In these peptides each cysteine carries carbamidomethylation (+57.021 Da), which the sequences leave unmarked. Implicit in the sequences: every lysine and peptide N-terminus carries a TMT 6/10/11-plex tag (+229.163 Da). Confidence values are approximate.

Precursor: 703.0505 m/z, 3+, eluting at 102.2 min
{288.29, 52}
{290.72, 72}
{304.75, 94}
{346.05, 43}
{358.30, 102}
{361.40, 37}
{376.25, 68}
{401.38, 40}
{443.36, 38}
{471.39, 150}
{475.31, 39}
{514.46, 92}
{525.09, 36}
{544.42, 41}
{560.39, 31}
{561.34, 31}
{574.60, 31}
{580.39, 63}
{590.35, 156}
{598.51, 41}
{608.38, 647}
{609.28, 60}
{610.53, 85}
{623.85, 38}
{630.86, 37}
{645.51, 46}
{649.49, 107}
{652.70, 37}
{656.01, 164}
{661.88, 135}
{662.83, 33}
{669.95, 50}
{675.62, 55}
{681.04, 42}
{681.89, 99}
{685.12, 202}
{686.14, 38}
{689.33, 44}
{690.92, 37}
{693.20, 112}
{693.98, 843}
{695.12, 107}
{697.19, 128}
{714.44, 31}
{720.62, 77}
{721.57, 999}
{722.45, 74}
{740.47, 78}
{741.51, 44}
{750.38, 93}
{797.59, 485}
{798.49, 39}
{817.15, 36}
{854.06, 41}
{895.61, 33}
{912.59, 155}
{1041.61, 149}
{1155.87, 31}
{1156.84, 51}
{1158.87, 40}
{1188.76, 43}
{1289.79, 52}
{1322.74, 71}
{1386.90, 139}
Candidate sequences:
  QLHIPTM[+15.9949]EN[+0.9840]GPELILR | probable, 95%
PTMs: oxidation on M7 and deamidation on N9; Chemical formula: C90[13C]4H156N23[15N]O28S; Theoretical neutral mass: 2106.1346 Da; Matched intensity: 68%; Bond coverage: 13 of 15; From protein: Branched-chain-amino-acid aminotransferase, mitochondrial (Bcat2, O35855); Precursor neutral mass: 2106.130 Da
Interpreted peaks: 288.29 is y2 +LR, 401.38 is y3 +I, 514.46 is y4 +L, 740.47 is y6 +PE, 797.59 is y7 +G, 912.59 is y8 +N[+0.9840], 1041.61 is y9 +E, 1188.76 is y10 +M[+15.9949], 1289.79 is y11 +T, 645.51 is y11++, 1386.90 is y12 +P, 693.98 is y12++, 750.38 is y13++ +I, 358.30 is b1 +Q, 471.39 is b2 +L, 608.38 is b3 +H, 304.75 is b3++, 721.57 is b4 +I, 361.40 is b4++, 598.51 is b8++, 656.01 is b9++ +N[+0.9840], 854.06 is b13++, 443.36 is a2, 580.39 is a3, 697.19 is precursor-H2O+++, 609.28 is b3 iso1, 798.49 is y7 iso1

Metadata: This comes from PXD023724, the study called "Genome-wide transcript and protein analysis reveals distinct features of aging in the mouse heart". Species: Mus musculus. Recorded for this sample: strain: Diversity Outbred; material: heart; mixed in run: 10 mice of ages 6, 12 and 18 months, both sexes. The enzyme used for digestion was trypsin. Setup: Orbitrap Fusion, CID. Fragment m/z values are accurate only to about 0.5.